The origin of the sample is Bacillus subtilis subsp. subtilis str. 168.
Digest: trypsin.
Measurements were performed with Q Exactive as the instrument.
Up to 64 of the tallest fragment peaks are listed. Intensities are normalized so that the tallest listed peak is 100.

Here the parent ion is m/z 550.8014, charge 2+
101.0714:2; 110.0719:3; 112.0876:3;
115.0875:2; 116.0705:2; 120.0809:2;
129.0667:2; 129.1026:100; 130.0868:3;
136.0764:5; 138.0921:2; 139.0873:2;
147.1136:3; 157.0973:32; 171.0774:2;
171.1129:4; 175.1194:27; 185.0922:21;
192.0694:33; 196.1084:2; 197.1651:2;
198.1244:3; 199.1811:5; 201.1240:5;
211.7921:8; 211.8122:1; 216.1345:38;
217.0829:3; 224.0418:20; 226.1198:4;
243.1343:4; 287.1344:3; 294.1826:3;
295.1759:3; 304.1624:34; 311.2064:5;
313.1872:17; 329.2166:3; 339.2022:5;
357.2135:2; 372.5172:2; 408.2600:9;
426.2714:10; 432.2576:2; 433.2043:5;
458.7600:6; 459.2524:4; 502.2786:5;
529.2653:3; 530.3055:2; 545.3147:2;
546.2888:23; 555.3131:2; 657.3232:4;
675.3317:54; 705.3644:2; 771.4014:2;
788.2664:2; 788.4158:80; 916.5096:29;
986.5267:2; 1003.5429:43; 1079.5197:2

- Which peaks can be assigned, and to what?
  112.09 -> imm R-NH3; 157.10 -> a(2); 175.12 -> y(1); 185.09 -> b(2); 198.12 -> int. SK-H2O; 216.13 -> int. SK; 243.13 -> int. LE; 287.13 -> y(2)-NH3; 295.18 -> b(3)-H2O; 304.16 -> y(2); 311.21 -> int. SKL-H2O; 313.19 -> b(3); 329.22 -> int. SKL; 408.26 -> b(4)-H2O; 426.27 -> b(4); 433.20 -> y(3); 458.76 -> y(7)++; 502.28 -> y(8)++; 529.27 -> y(4)-NH3; 546.29 -> y(4); 555.31 -> b(5); 657.32 -> y(5)-H2O; 675.33 -> y(5); 788.42 -> y(6); 916.51 -> y(7); 1003.54 -> y(8)

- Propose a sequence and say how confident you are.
  PSKLELEER
Estimated confidence: 99%

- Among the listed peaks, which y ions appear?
  y1, y2, y3, y4, y5, y6, y7 and y8.

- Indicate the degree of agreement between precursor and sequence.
  Calc. m/z 550.8009, error +0.8 ppm.

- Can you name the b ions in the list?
  b2, b3, b4 and b5.

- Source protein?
  Small ribosomal subunit protein uS5 (rpsE, P21467), residues 6 to 14.